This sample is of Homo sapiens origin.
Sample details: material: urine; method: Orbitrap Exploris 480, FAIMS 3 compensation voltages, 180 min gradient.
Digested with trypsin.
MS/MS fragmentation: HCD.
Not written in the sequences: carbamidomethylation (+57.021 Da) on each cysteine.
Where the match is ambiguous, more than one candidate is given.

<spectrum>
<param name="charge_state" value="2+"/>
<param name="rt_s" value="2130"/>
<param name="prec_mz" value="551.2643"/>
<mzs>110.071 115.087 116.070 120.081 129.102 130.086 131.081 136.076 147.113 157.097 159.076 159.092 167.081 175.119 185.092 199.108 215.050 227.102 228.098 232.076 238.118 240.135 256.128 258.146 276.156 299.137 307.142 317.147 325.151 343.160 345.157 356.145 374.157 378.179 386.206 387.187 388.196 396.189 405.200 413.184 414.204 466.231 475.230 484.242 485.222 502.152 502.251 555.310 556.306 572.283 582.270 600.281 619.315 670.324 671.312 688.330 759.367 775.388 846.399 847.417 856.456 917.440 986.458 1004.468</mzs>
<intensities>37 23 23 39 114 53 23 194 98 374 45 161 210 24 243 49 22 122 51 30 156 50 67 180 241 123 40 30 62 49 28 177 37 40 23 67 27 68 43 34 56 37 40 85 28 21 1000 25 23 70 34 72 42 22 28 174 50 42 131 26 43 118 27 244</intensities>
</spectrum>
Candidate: PSASAWPEEK (secure)
Bonds covered: 9 of 9
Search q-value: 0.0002
From protein: Glutaminyl-peptide cyclotransferase (QPCT, Q16769)
Precursor neutral mass: 1100.514 Da
Order not shown by the fragments: none
Peak assignments: 129.102 is y1-H2O | 130.086 is y1-NH3 | 131.081 is SA-CO internal | 147.113 is y1 | 157.097 is a2 | 159.076 is SA internal | 159.092 is imm W | 167.081 is b2-H2O | 185.092 is b2 | 199.108 is PE-CO internal | 227.102 is PE internal | 238.118 is b3-H2O | 256.128 is b3 | 258.146 is y2-H2O | 276.156 is y2 | 317.147 is SASA internal | 325.151 is b4-H2O | 343.160 is b4 | 345.157 is SAW internal | 356.145 is PEE internal | 387.187 is y3-H2O | 396.189 is b5-H2O | 405.200 is y3 | 413.184 is WPE internal | 484.242 is y4-H2O | 485.222 is y4-NH3 | 502.251 is y4 | 572.283 is a6 | 582.270 is b6-H2O | 600.281 is b6 | 670.324 is y5-H2O | 688.330 is y5 | 759.367 is y6 | 846.399 is y7 | 917.440 is y8 | 986.458 is y9-H2O | 1004.468 is y9